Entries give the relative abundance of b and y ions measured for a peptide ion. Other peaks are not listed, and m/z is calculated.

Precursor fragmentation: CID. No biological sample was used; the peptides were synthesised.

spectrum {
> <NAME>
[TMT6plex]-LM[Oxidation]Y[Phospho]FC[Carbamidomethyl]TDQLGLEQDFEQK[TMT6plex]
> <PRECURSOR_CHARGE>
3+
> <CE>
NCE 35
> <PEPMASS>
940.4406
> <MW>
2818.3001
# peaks
343.2543/13 <b1>
376.2757/100 <y1>
390.7263/3 <y4++>
448.2398/3 <y5++>
490.2897/13 <b2>
504.3343/46 <y2>
512.2690/10 <y6++>
576.7903/12 <y7++>
633.3769/41 <y3>
661.8431/24 <y9++>
718.3851/29 <y10++>
733.3193/24 <b3>
780.4453/57 <y4>
782.4144/26 <y11++>
839.9279/37 <y12++>
880.3878/50 <b4>
895.4723/91 <y5>
970.4671/6 <y14++>
1023.5308/49 <y6>
1040.4183/28 <b5>
1044.0013/15 <y15++>
1141.4661/16 <b6>
1152.5735/53 <y7>
1165.5161/13 <y16++>
1239.0338/12 <y17++>
1256.4930/22 <b7>
1265.6575/16 <y8>
1322.6790/38 <y9>
1384.5516/28 <b8>
1435.7631/4 <y10>
1497.6356/51 <b9>
1554.6571/7 <b10>
1667.7412/16 <b11>
1678.8485/1 <y12>
1796.7838/7 <b12>
}

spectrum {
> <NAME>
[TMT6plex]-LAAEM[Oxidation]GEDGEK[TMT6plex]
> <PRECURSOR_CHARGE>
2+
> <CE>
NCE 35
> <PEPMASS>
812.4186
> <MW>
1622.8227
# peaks
343.2543/13 <b1>
376.2757/18 <y1>
414.2914/15 <b2>
485.3285/14 <b3>
505.3183/3 <y2>
562.3398/100 <y3>
614.3711/28 <b4>
677.3668/14 <y4>
761.4065/6 <b5>
863.4308/13 <y6>
947.4705/13 <b7>
1010.4662/10 <y7>
1062.4974/53 <b8>
1139.5088/5 <y8>
1210.5459/7 <y9>
1248.5615/9 <b10>
1281.5830/12 <y10>
}

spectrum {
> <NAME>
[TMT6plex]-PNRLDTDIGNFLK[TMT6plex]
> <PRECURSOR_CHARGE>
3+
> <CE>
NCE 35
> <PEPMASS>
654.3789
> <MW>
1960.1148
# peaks
299.1871/3 <b3++>
318.7177/1 <y3++>
355.7292/1 <b4++>
375.7392/2 <y4++>
376.2757/18 <y1>
404.2499/1 <y5++>
413.2426/40 <b5++>
441.2659/2 <b2>
463.7665/2 <b6++>
489.3598/23 <y2>
521.2800/100 <b7++>
577.8220/13 <b8++>
597.3670/2 <b3>
606.3327/10 <b9++>
626.3428/2 <y9++>
636.4282/14 <y3>
663.3542/20 <b10++>
736.8884/12 <b11++>
750.4711/5 <y4>
793.4304/5 <b12++>
807.4926/14 <y5>
825.4780/2 <b5>
920.5767/23 <y6>
1041.5526/3 <b7>
1136.6512/8 <y8>
1154.6367/2 <b8>
1211.6582/1 <b9>
1325.7010/1 <b10>
}

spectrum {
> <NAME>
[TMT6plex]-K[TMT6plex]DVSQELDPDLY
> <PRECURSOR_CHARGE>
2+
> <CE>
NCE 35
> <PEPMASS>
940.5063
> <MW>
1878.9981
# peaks
507.2449/5 <y4>
573.3320/10 <b6++>
587.4281/1 <b1>
629.8740/7 <b7++>
687.3875/100 <b8++>
702.4550/5 <b2>
735.3560/1 <y6>
735.9139/1 <b9++>
793.4273/45 <b10++>
801.5234/2 <b3>
849.9694/12 <b11++>
888.5555/1 <b4>
1016.6141/2 <b5>
1145.6566/3 <b6>
1258.7407/5 <b7>
1373.7677/17 <b8>
}

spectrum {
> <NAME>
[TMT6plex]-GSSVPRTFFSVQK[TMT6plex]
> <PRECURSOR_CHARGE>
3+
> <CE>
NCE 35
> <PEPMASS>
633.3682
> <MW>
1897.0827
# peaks
287.1917/4 <b1>
374.2237/8 <b2>
376.2757/80 <y1>
407.2426/36 <b6++>
457.7665/8 <b7++>
461.2557/20 <b3>
504.3343/56 <y2>
531.3007/8 <b8++>
543.3133/4 <y7++>
560.3242/72 <b4>
603.4027/48 <y3>
604.8349/28 <b9++>
621.3638/16 <y8++>
648.3509/16 <b10++>
669.8902/28 <y9++>
690.4348/60 <y4>
697.8851/16 <b11++>
719.4244/12 <y10++>
761.9144/100 <b12++>
762.9404/44 <y11++>
806.4564/20 <y12++>
813.4780/8 <b6>
837.5032/28 <y5>
984.5716/8 <y6>
1085.6193/20 <y7>
}

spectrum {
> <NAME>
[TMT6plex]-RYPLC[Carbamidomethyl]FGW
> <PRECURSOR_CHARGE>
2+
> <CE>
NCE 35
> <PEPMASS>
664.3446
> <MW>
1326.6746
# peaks
205.0972/5 <y1>
262.1186/9 <y2>
380.2394/7 <b4++>
386.2713/19 <b1>
409.1870/5 <y3>
460.2547/33 <b5++>
533.7889/31 <b6++>
549.3347/12 <b2>
562.2996/100 <b7++>
569.2177/7 <y4>
646.3874/7 <b3>
759.4715/16 <b4>
779.3545/17 <y6>
919.5021/7 <b5>
942.4178/14 <y7>
1066.5706/9 <b6>
1123.5920/22 <b7>
}

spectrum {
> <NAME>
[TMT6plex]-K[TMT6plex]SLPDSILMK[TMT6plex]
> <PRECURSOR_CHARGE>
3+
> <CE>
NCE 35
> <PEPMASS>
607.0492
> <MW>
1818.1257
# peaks
294.2177/3 <b1++>
337.7337/16 <b2++>
376.2757/22 <y1>
394.2757/29 <b3++>
500.3156/100 <b5++>
507.3162/39 <y2>
516.8017/2 <y7++>
543.8316/51 <b6++>
587.4281/7 <b1>
600.3737/5 <b7++>
620.4003/32 <y3>
656.9156/42 <b8++>
674.4601/3 <b2>
722.4359/5 <b9++>
733.4844/6 <y4>
787.5442/9 <b3>
820.5164/41 <y5>
935.5433/2 <y6>
999.6239/2 <b5>
1032.5961/19 <y7>
1086.6559/2 <b6>
1199.7400/1 <b7>
}

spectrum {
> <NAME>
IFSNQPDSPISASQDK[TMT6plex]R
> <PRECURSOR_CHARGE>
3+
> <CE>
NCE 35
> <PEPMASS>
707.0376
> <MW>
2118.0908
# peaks
261.1598/2 <b2>
266.6920/1 <y2++>
348.1918/1 <b3>
431.7508/2 <y5++>
462.2347/2 <b4>
510.7854/5 <y7++>
532.3768/3 <y2>
567.3275/1 <y8++>
590.2933/14 <b5>
615.8538/6 <y9++>
647.4038/1 <y3>
659.3698/10 <y10++>
687.3461/2 <b6>
716.8833/4 <y11++>
765.4097/100 <y12++>
802.3730/1 <b7>
829.4390/9 <y13++>
886.4604/8 <y14++>
929.9764/30 <y15++>
972.9969/3 <b16++>
}

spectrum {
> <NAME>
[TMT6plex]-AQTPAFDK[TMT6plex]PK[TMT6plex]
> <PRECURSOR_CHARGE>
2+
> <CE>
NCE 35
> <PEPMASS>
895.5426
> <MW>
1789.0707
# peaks
301.2073/5 <b1>
376.2757/9 <y1>
429.2659/15 <b2>
473.3285/16 <y2>
530.3136/20 <b3>
630.8895/9 <y7++>
659.3820/8 <b8++>
681.4133/4 <y8++>
698.4034/5 <b5>
707.9084/2 <b9++>
745.4426/4 <y9++>
830.5864/75 <y3>
845.4719/8 <b6>
945.6133/8 <y4>
960.4988/100 <b7>
1092.6818/4 <y5>
1163.7189/2 <y6>
1260.7716/42 <y7>
1317.7567/14 <b8>
1361.8193/7 <y8>
1489.8779/3 <y9>
}

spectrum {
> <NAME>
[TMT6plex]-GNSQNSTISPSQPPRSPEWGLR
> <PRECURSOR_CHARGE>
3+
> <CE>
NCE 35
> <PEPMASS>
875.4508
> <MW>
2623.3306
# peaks
287.1917/1 <b1>
288.2030/1 <y2>
401.2346/5 <b2>
488.2666/6 <b3>
500.7698/1 <y8++>
531.3038/54 <y4>
549.2961/1 <y9++>
597.8226/12 <y10++>
616.3252/10 <b4>
660.3464/2 <y5>
661.8518/2 <y11++>
705.3679/3 <y12++>
730.3681/10 <b5>
753.8942/12 <y13++>
757.3992/10 <y6>
797.4102/18 <y14++>
817.4001/11 <b6>
844.4312/32 <y7>
853.9523/77 <y15++>
890.9606/7 <b15++>
904.4761/4 <y16++>
918.4478/11 <b7>
934.4766/5 <b16++>
947.9921/8 <y17++>
983.0030/4 <b17++>
1005.0136/7 <y18++>
1031.5319/19 <b8>
1047.5243/100 <b18++>
1069.0428/5 <y19++>
1097.5851/3 <y9>
1112.5588/13 <y20++>
1118.5640/21 <b9>
1140.5640/10 <b19++>
1169.5803/24 <y21++>
1194.6378/4 <y10>
1215.6167/2 <b10>
1225.6167/37 <b21++>
1302.6487/3 <b11>
1430.7073/11 <b12>
1593.8132/5 <y14>
}

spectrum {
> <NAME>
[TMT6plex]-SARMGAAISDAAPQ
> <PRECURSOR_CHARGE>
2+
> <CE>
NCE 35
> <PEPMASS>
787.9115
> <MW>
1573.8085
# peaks
244.1292/25 <y2>
588.2624/4 <y6>
595.3135/64 <b10++>
630.8320/29 <b11++>
666.3506/100 <b12++>
701.3464/7 <y7>
714.8770/25 <b13++>
732.4024/4 <b5>
772.3835/7 <y8>
987.5607/7 <b8>
1074.5928/4 <b9>
1189.6196/7 <b10>
1260.6567/4 <b11>
1331.6938/64 <b12>
}

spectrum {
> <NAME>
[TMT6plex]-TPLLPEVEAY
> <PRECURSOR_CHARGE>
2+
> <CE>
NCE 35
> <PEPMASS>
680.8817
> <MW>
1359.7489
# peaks
253.1183/11 <y2>
331.2179/4 <b1>
382.1609/11 <y3>
428.2707/4 <b2>
481.2293/11 <y4>
541.3547/11 <b3>
610.2719/4 <y5>
654.4388/100 <b4>
707.3246/64 <y6>
820.4087/7 <y7>
880.5341/14 <b6>
933.4928/11 <y8>
979.6025/32 <b7>
1030.5455/7 <y9>
1108.6451/25 <b8>
1179.6823/4 <b9>
}

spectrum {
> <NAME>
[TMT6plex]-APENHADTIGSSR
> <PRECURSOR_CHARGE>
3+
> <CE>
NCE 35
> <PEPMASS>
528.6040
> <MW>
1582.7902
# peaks
175.1190/2 <y1>
262.1510/1 <y2>
301.2073/17 <b1>
349.1830/4 <y3>
368.1852/11 <y7++>
389.7059/93 <b5++>
398.2601/2 <b2>
406.2045/43 <y4>
425.2245/73 <b6++>
472.2332/15 <y9++>
482.7379/42 <b7++>
533.2618/8 <b8++>
589.8038/6 <b9++>
618.3145/6 <b10++>
620.3362/47 <y6>
641.3456/71 <b4>
642.3024/30 <y12++>
661.8306/1 <b11++>
705.3466/2 <b12++>
735.3632/100 <y7>
778.4045/3 <b5>
806.4003/60 <y8>
943.4592/1 <y9>
}

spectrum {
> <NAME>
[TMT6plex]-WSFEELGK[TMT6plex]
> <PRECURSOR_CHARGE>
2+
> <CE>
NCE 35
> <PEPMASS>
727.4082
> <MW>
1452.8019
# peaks
376.2757/15 <y1>
416.2495/51 <b1>
433.2972/56 <y2>
476.2711/2 <y6++>
503.2816/33 <b2>
546.3813/67 <y3>
650.3500/29 <b3>
675.4238/50 <y4>
779.3926/47 <b4>
804.4664/27 <y5>
908.4351/76 <b5>
951.5349/40 <y6>
1021.5192/40 <b6>
1038.5669/100 <y7>
1078.5406/16 <b7>
}